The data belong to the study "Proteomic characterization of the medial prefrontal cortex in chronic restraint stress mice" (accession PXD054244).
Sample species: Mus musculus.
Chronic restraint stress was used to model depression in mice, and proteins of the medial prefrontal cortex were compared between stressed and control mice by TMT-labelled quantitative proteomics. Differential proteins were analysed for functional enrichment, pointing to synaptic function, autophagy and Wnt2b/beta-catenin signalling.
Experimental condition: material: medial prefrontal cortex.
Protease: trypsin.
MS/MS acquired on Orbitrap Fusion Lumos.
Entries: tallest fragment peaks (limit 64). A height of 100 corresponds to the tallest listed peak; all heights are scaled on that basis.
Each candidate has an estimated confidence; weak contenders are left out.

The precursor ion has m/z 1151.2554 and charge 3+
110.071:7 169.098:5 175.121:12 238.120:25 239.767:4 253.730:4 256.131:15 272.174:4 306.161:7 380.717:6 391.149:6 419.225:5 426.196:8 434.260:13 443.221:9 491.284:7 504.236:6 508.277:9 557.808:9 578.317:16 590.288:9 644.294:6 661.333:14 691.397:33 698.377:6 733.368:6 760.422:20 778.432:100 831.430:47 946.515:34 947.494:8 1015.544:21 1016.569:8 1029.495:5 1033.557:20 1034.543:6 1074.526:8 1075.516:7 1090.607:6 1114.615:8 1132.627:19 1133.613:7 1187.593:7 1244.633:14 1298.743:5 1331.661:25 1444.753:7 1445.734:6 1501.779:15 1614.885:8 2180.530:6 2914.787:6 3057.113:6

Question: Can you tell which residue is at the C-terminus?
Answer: Arginine, symbol R.

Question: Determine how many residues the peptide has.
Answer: 31 residues long.

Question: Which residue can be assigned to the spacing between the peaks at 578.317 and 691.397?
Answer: That is a gap of 113.080, so it matches leucine or isoleucine (L/I) (residue mass 113.084).

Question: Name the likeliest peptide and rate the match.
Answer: [TMTpro]-EGSLSPASVSSDTLSDLGISGLQDGLAFHMR (confidence 99%)

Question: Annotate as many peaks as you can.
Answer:
y1 175.12
y2 306.16
y3 443.22
y4 590.29
y5 661.33
y7 831.43
y9 1074.53
y10 1187.59
y11 1244.63
y12 1331.66
y13 1444.75
y14 1501.78
y15 1614.89
b1 434.26
b2 491.28
b3 578.32
b4 691.40
b5 778.43
b7 946.52
b8 1033.56
b9 1132.63
y3-NH3 426.20
y5-NH3 644.29
b5-H2O 760.42
b8-H2O 1015.54
b9-H2O 1114.62
internal PA 169.10
internal SPA-H2O 238.12
internal SPA 256.13
internal SSDT 391.15
immonium H 110.07

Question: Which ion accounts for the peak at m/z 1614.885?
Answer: What appears at m/z 1614.885 is y15, namely the last 15 residues (LGISGLQDGLAFHMR), charge 1+.

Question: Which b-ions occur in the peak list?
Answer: b1, b2, b3, b4, b5, b7, b8 and b9.

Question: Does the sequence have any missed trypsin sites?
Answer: None.

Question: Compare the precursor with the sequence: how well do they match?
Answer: Using the theoretical m/z of 1151.2493, one obtains an error of +5.3 ppm.